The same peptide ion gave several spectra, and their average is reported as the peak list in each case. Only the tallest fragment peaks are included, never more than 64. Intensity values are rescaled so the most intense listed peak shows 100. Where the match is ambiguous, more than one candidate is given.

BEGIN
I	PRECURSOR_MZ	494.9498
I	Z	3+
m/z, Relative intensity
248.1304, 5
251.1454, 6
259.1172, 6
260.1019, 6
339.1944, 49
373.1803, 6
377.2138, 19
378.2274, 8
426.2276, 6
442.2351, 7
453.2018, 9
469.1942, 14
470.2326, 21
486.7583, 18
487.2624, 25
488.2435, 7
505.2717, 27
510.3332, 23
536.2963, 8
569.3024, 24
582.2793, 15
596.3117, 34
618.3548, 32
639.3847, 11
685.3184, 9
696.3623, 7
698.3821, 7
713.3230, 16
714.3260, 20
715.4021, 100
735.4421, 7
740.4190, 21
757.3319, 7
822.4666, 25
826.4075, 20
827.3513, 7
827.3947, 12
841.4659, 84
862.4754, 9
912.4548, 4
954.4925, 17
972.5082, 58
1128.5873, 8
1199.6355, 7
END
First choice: AIVAGVMTTEHLLK, probability 99%
Modified residues: none
Chemical formula: C66H115N17O19S
Order not shown by the fragments: A1-V3, H11-K14
Peak identities:
841.4659	y7
972.5082	y8
510.3332	y4
740.4190	y6
486.7583	y8(2+)
954.4925	y8-H2O
469.1942	internal-TTEH
639.3847	y5
536.2963	y9(2+)
1128.5873	y10
1199.6355	y11

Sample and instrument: Sample origin: Zea mays. For these spectra the fragmentation method was CID.